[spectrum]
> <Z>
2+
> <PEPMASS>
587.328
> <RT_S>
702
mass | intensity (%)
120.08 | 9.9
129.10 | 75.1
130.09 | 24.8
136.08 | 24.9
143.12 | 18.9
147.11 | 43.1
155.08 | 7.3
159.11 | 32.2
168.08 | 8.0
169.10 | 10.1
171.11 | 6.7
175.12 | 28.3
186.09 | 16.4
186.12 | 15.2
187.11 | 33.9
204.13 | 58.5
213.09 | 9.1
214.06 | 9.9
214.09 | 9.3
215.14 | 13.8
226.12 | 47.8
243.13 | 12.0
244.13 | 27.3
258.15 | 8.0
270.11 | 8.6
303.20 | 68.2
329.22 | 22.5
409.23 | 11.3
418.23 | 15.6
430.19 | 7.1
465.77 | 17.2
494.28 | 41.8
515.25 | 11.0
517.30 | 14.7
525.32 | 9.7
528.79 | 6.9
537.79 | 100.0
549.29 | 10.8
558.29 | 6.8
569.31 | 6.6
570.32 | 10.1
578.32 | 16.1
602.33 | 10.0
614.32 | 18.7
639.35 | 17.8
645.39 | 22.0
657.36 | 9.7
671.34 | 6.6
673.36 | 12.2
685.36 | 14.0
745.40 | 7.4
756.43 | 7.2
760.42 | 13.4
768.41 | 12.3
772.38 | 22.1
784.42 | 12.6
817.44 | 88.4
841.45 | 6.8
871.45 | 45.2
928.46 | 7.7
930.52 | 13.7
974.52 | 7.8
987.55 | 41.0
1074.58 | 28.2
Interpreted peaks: 147.11 is y1; 204.13 is y2; 303.20 is y3; 418.23 is y4; 517.30 is y5; 645.39 is y6; 760.42 is y7; 817.44 is y8; 409.23 is y8^2; 930.52 is y9; 465.77 is y9^2; 987.55 is y10; 494.28 is y10^2; 1074.58 is y11; 537.79 is y11^2; 187.11 is b2; 244.13 is b3; 657.36 is b7; 756.43 is b8; 871.45 is b9; 129.10 is y1-H2O; 130.09 is y1-NH3; 186.12 is y2-H2O; 528.79 is y11-H2O^2; 169.10 is b2-H2O; 226.12 is b3-H2O; 159.11 is a2; 578.32 is p-H2O^2; 143.12 is GL-CO internal; 171.11 is GL internal; 258.15 is SGL internal
Rank 1: VSGLGDKVDVGK
P(correct): 99%
Mods: none | Chemical formula: C50H88N14O18 | Theoretical neutral mass: 1172.6401 Da | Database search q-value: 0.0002 | Source protein: Filamin-A (Flna, Q8BTM8) | Protein positions: 976-987 | Residues whose order the peaks leave open: none

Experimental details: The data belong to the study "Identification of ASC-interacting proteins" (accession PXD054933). The sample was taken from Mus musculus. Sample conditions: material: bone marrow-derived macrophages; genotype: wild type; treatment: LPS plus ATP; dose: LPS 500 ng/mL, ATP 5 mM; extract: anti-ASC immunoprecipitation. Digestion protease: trypsin. Precursors were fragmented using HCD; instrument: Q Exactive HF.